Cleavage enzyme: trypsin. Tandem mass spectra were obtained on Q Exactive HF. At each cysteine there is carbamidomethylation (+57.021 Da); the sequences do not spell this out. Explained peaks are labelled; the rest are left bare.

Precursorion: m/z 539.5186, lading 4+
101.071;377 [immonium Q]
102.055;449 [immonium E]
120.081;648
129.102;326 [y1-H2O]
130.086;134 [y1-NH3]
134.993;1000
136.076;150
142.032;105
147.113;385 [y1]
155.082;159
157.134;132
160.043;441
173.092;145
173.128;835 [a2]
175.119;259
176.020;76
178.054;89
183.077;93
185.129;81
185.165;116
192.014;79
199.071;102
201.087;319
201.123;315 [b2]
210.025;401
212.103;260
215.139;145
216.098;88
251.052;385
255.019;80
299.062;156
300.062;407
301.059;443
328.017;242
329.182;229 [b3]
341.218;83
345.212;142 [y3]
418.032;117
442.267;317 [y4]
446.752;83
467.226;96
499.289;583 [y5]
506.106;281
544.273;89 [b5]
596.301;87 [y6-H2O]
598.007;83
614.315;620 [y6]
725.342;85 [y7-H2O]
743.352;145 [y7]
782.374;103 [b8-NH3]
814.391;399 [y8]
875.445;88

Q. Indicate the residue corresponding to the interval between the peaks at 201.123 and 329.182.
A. The gap comes to 128.059. The residue that fits is glutamine (Q), residue mass 128.059.

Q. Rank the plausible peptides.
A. SLQSQPGTQTLAEAEDGPPTK (0.99)